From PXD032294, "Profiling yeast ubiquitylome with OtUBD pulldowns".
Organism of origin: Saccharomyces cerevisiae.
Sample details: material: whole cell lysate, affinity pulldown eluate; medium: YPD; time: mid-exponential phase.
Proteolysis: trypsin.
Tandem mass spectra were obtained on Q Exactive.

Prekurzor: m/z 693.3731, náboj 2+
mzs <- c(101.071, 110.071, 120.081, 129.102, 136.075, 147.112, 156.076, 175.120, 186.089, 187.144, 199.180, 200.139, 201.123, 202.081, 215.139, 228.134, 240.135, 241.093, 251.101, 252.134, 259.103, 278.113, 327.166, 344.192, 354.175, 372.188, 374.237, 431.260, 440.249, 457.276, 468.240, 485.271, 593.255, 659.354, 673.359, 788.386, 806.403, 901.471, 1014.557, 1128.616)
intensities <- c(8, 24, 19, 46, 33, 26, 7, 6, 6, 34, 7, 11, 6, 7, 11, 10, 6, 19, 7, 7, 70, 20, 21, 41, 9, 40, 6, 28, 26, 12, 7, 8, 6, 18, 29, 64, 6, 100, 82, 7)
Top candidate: GSNILIDNQGNLK
Chance of being right: 0.99
Mods: none
Elemental formula: C58H100N18O21
Precursor error: +0.4 ppm
Taxon: Saccharomyces cerevisiae
Neutral mass: 1384.732 Da
Order taken from the database: G1-N3, N8-Q9, N11-L12
Interpreted peaks: y1 (147.112), y3 (374.237), y4 (431.260), y6 (673.359), y7 (788.386), y8 (901.471), y9 (1014.557), b3 (259.103), b4 (372.188), b5 (485.271), y1-H2O (129.102), b3-H2O (241.093), b4-H2O (354.175), b5-NH3 (468.240), a4 (344.192), a5 (457.276), QG internal (186.089), NI-CO internal (200.139), SN internal (202.081), NI internal (228.134), immonium Q (101.071)